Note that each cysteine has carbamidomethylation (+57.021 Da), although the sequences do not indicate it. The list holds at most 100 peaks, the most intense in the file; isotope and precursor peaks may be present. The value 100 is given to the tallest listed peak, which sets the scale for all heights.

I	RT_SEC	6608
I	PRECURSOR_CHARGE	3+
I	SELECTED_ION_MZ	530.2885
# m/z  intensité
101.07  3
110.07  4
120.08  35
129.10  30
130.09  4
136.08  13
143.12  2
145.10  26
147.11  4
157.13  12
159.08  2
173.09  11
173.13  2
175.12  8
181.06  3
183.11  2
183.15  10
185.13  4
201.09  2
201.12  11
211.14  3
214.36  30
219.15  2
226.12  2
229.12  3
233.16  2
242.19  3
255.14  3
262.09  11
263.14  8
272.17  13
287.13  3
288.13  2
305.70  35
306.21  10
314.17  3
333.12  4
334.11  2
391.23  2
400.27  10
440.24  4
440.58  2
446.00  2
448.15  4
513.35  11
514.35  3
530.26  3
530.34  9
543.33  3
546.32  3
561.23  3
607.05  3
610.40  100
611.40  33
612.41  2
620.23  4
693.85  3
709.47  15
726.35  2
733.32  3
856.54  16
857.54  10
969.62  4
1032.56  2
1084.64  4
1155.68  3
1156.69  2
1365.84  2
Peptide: TANM[Oxidation]ADIFVPLKPR
Confidence: 0.99
Modifications: oxidation on M4
Molecular formula: C71H117N19O20S
Error: -0.4 ppm
Share of listed intensity explained: 69%
Assignments:
120.08,imm F
145.10,a2
173.09,b2
175.12,y1
183.15,PL-CO internal
201.12,DI-CO internal
211.14,PL internal
229.12,DI internal
242.19,LK internal
255.14,y2-NH3
262.09,NM[Oxidation] internal
272.17,y2
287.13,b3
305.70,y5^2
306.21,y5^2 M+1
333.12,ANM[Oxidation] internal
334.11,M[Oxidation]AD internal
400.27,y3
448.15,NM[Oxidation]AD internal
513.35,y4
514.35,y4 M+1
610.40,y5
611.40,y5 M+1
612.41,y5 M+2
620.23,b6
709.47,y6
733.32,b7
856.54,y7
857.54,y7 M+1
969.62,y8
1084.64,y9
1155.68,y10
1156.69,y10 M+1

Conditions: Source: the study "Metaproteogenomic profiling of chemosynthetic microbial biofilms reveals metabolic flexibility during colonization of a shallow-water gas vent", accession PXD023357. Experimental condition: organism: microbial mat metagenome (Epsilon- and Gammaproteobacteria); material: filamentous microbial biofilm; setting: shallow-water marine gas vent, about 3 m depth; extract: total protein, Laemmli buffer and urea, in-gel trypsin digest; method: label-free nanoLC-MS/MS, C18, Q Exactive HF, data-dependent acquisition. The digesting enzyme was trypsin.